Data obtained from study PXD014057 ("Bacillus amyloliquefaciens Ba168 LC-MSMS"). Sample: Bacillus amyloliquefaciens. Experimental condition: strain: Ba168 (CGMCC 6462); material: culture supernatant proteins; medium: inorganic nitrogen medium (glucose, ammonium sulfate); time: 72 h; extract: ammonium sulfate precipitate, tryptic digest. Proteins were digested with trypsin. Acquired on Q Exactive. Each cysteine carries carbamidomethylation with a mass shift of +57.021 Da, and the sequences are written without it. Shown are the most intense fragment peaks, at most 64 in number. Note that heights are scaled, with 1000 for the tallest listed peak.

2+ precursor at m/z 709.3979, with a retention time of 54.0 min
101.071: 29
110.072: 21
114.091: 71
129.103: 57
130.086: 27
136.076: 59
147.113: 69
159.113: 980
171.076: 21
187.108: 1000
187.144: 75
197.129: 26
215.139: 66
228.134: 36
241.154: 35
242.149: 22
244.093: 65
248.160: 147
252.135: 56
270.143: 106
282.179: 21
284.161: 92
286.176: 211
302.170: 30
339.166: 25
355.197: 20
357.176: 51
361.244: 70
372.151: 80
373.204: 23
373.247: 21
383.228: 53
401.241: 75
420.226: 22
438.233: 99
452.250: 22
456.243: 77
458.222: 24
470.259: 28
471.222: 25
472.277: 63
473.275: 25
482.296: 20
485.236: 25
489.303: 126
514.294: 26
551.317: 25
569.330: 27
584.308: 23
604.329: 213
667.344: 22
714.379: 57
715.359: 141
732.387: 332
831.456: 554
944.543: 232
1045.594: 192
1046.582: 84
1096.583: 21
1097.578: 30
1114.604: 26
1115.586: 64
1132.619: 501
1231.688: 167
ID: SVVSTLVQDQLTK 99%
Mods: none
Formula: C61H108N16O22
Theoretical neutral mass: 1416.7824 Da
Mass error: -0.8 ppm
Cleavages seen: 11 of 12
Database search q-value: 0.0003
Precursor neutral mass: 1416.781 Da
Annotated peaks: {"imm. Q": 101.071, "y1-H2O": 129.103, "y1-NH3": 130.086, "y1": 147.113, "a2": 159.113, "b2": 187.108, "internal TL-CO": 187.144, "internal TL-H2O": 197.129, "internal TL": 215.139, "internal VQ": 228.134, "internal QL": 242.149, "internal QD": 244.093, "y2": 248.160, "internal STL-H2O": 284.161, "b3": 286.176, "internal STL": 302.170, "b4-H2O": 355.197, "internal DQL": 357.176, "y3": 361.244, "internal QDQ": 372.151, "b4": 373.204, "internal VSTL": 401.241, "b5-H2O": 456.243, "internal DQLT": 458.222, "internal VQDQ": 471.222, "y4-NH3": 472.277, "internal QDQL": 485.236, "y4": 489.303, "y9-H2O²⁺": 514.294, "b6-H2O": 569.330, "y5": 604.329, "y6-H2O": 714.379, "y6-NH3": 715.359, "y6": 732.387, "y7": 831.456, "y8": 944.543, "y9": 1045.594, "y10-H2O": 1114.604, "y10-NH3": 1115.586, "y10": 1132.619, "y11": 1231.688}